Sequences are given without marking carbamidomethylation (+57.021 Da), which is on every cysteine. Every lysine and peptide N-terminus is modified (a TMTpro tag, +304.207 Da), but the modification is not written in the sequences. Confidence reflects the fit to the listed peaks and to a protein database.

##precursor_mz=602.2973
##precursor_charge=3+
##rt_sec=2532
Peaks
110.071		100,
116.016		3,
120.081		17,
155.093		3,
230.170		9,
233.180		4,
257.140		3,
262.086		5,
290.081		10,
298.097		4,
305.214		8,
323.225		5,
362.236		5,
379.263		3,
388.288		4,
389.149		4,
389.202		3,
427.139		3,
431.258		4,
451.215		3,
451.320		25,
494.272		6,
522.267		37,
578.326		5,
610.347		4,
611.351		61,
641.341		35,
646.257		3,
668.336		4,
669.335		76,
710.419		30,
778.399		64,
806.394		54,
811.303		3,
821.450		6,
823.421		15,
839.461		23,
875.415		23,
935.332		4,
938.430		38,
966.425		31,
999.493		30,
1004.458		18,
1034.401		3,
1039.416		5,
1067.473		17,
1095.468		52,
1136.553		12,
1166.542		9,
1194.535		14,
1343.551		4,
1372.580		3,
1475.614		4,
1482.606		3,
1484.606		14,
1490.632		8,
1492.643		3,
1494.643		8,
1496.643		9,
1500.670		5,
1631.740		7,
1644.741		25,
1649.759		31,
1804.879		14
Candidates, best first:
1) GCFHCEVCK	99%
PTMs: only the fixed ones | Precursor mass error: -0.8 ppm | Source protein: Lasp-2 (Nebl, A6JM82) | Organism: Rattus norvegicus | Measured neutral mass: 1803.870 Da | Order not shown by the fragments: none
Annotation: 451.320 [y1] | 611.351 [y2] | 710.419 [y3] | 839.461 [y4] | 999.493 [y5] | 1136.553 [y6] | 362.236 [b1] | 522.267 [b2] | 669.335 [b3] | 806.394 [b4] | 966.425 [b5] | 1095.468 [b6] | 1194.535 [b7] | 821.450 [y4-H2O] | 494.272 [a2] | 641.341 [a3] | 778.399 [a4] | 938.430 [a5] | 1067.473 [a6] | 1166.542 [a7] | 1804.879 [prec] | 262.086 [internal CE-CO] | 290.081 [internal CE] | 298.097 [internal HC] | 389.149 [internal CEV] | 427.139 [internal HCE] | 110.071 [immonium H] | 120.081 [immonium F] | 305.214 [cleaved tag]

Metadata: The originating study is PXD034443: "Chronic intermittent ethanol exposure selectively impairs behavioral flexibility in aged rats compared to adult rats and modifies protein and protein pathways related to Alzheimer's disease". The biological source of the sample is Rattus norvegicus. The sample: material: hippocampus; time: young adult (8 weeks old at start); tmt mix: ethanol gavage and water gavage rats; fraction: 3. Proteolysis: trypsin. Tandem mass spectra were obtained on Q Exactive HF.